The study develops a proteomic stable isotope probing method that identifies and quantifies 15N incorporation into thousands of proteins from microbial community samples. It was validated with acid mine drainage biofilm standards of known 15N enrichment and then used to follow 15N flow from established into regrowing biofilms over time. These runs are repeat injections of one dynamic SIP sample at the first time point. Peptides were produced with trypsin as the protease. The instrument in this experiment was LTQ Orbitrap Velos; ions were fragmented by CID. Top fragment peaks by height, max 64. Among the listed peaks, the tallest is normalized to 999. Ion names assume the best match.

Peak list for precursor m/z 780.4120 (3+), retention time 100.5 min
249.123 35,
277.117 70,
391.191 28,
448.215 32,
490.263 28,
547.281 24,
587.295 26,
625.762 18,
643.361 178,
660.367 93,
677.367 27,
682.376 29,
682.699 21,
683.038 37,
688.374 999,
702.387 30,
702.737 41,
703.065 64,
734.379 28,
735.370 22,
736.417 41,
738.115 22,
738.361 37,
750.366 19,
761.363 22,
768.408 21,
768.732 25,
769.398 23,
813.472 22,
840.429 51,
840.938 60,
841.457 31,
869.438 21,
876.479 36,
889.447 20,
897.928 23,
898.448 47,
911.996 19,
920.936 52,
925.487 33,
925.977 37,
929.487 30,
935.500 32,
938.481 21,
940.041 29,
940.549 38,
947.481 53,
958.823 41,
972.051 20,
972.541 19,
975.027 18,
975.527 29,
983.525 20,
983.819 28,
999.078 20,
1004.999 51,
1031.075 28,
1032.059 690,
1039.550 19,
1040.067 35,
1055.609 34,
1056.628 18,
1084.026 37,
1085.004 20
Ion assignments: 391.191 is y3; 490.263 is y4; 660.367 is y6; 677.367 is y12 2+; 983.525 is y18 2+; 1032.059 is y19 2+; 688.374 is y19 3+; 277.117 is b2; 840.429 is b15 2+; 925.487 is b17 2+; 975.027 is b18 2+; 1039.550 is b19 2+; 249.123 is a2; 840.938 is b15 2+ 13C; 975.527 is b18 2+ 13C
Candidate: FQ[+0.9840]PGETVLIHVTNELGLVESR
Est. probability: 45%
Precursor neutral mass: 2338.214 Da